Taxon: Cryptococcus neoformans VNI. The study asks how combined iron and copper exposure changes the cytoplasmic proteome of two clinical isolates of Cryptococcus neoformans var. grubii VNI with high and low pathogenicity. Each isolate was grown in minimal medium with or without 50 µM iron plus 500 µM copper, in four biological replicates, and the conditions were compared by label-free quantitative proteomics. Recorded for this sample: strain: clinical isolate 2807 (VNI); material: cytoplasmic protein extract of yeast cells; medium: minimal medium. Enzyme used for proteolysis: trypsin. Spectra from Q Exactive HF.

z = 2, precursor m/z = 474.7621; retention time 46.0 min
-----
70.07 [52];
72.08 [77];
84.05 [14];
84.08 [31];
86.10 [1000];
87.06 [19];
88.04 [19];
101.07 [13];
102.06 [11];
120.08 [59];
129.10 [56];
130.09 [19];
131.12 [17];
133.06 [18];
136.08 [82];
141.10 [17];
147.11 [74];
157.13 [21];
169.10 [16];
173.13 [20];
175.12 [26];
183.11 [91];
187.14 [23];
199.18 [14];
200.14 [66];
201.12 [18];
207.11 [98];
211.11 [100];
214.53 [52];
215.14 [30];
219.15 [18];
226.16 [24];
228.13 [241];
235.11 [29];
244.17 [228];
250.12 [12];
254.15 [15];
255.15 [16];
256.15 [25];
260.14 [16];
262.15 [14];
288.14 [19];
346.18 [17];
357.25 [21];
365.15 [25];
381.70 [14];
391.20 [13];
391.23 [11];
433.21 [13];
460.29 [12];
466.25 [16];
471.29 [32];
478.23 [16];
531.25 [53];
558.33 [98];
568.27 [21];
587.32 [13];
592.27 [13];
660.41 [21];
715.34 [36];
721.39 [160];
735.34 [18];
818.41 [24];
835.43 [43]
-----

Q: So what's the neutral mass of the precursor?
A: Evaluating 2 × (m/z − 1.00728) gives 947.510 Da.

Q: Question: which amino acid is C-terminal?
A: Lysine (K)

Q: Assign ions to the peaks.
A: y1 at 147.11, y2 at 244.17, y3 at 357.25, y4 at 471.29, y5 at 558.33, y6 at 721.39, y7 at 835.43, b2 at 228.13, b3 at 391.20, b4 at 478.23, b5 at 592.27, y1-H2O at 129.10, y1-NH3 at 130.09, y2-H2O at 226.16, y7-NH3 at 818.41, b2-NH3 at 211.11, a2 at 200.14, parent-NH3^2 at 466.25, internal NYS at 365.15, Imm-P at 70.07, Imm-K-NH3 at 84.08, Imm-L/I at 86.10, Imm-N at 87.06, Imm-Y at 136.08

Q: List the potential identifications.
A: LNYSNLPK
Match confidence: very high, 99%

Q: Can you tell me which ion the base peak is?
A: That's Imm-L/I at m/z 86.10, in other words the immonium ion of leucine or isoleucine.

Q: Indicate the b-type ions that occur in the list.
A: b2, b3, b4 and b5.

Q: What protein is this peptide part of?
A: Argonaute (CNAG_04609, J9VW13), residues 444 to 451.